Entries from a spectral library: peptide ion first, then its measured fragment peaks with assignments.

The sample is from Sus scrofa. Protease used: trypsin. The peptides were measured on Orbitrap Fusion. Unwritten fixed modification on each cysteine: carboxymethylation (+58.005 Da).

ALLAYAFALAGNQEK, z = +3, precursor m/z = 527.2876
[136.075:112] <Imm-Y>
[140.883:18]
[143.118:18]
[147.112:34] <y1>
[157.121:29]
[157.133:449] <a2>
[173.341:21]
[173.496:656]
[173.507:134]
[175.118:25]
[177.080:25]
[185.128:229] <b2>
[185.164:26]
[199.181:25]
[207.112:76] <AY-28 internal>
[219.112:34] <AF internal>
[223.070:45]
[235.107:84] <AY internal>
[253.191:27]
[256.165:32] <ALA internal>
[258.143:23] <y2-18>
[269.160:150]
[272.171:31]
[276.156:35] <y2>
[290.148:51] <AFA internal>
[298.212:71] <b3>
[300.129:34] <GNQ internal>
[303.167:24]
[306.144:63] <AYA internal>
[323.661:44] <y6^2+>
[348.190:71] <LAY internal>
[361.191:40]
[369.249:34] <b4>
[371.165:31] <AGNQ internal>
[380.195:27]
[382.177:42] <YAF internal>
[386.205:24] <y3-18>
[387.185:32] <y3-17>
[403.233:59] <AFAL internal>
[404.216:29] <y3>
[411.734:24]
[419.231:83] <LAYA internal>
[423.932:30]
[440.263:36]
[453.214:41] <AYAF internal>
[474.273:56]
[480.544:32]
[480.636:38]
[487.296:31]
[487.513:28]
[490.266:75]
[500.213:42]
[512.287:24]
[518.254:61] <y4>
[521.275:31] <parent-18^3+>
[521.929:28]
[524.250:59]
[532.316:44] <b5>
[537.313:297]
[545.307:33]
[558.253:48] <y5-17>
[566.299:47]
[575.277:793] <y5>
[575.376:45]
[587.353:81]
[592.311:67]
[603.346:109] <b6>
[609.342:37]
[630.319:38]
[637.331:147]
[646.314:999] <y6>
[658.388:74]
[668.789:71]
[680.375:37]
[682.786:145]
[683.780:46]
[705.393:33]
[707.420:65]
[708.369:96]
[722.418:41] <a7>
[725.339:34]
[741.380:51] <y7-18>
[741.869:51]
[750.415:164] <b7>
[759.397:398] <y7>
[773.456:38]
[821.452:142] <b8>
[830.442:213] <y8>
[844.876:40]
[977.499:135] <y9>
[1000.957:33]
[1048.537:102] <y10>
[1060.018:30]
[1130.403:29]
[1211.597:35] <y11>
[1431.231:29]
Certainty: almost certain

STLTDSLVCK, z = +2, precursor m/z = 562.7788
[110.070:11]
[116.070:95]
[120.080:24]
[125.106:11]
[129.101:56] <y1-18>
[130.085:21] <y1-17>
[134.026:14]
[136.075:21]
[142.122:11]
[143.080:243]
[147.112:60] <y1>
[161.091:229] <a2>
[169.132:14]
[171.075:98] <b2-18>
[173.467:37]
[175.117:12]
[177.102:11]
[187.143:112] <TL-28 internal>
[189.086:293] <b2>
[195.456:12]
[197.127:20] <TL-18 internal>
[215.137:100] <TL internal>
[256.164:31]
[258.144:20]
[261.159:11]
[272.107:12]
[284.128:16]
[284.159:270] <b3-18>
[290.115:20] <y2-18>
[298.140:20] <DSL-18 internal>
[300.155:12]
[302.171:15] <b3>
[304.112:14] <TDS internal>
[308.126:248] <y2>
[316.149:13] <DSL internal>
[332.197:15]
[385.207:19] <b4-18>
[399.187:21]
[400.233:16]
[403.214:36] <b4>
[407.195:111] <y3>
[412.199:13] <y7^2+>
[415.216:12] <DSLV internal>
[417.198:28] <LTDS internal>
[459.733:107] <y8-18^2+>
[468.739:81] <y8^2+>
[480.243:31]
[482.145:16]
[500.232:22] <b5-18>
[501.246:14]
[510.257:74] <y9-18^2+>
[512.275:15]
[516.264:38]
[520.280:54] <y4>
[535.763:20]
[536.307:18]
[544.027:21]
[544.224:35]
[544.768:43]
[553.774:216] <parent-18^2+>
[554.737:48]
[584.747:18]
[607.312:217] <y5>
[611.339:20]
[629.353:38]
[664.332:16]
[682.339:25]
[722.339:411] <y6>
[754.362:12]
[805.378:48] <y7-18>
[823.387:999] <y7>
[833.367:41]
[918.459:50] <y8-18>
[936.471:612] <y8>
Certainty: almost certain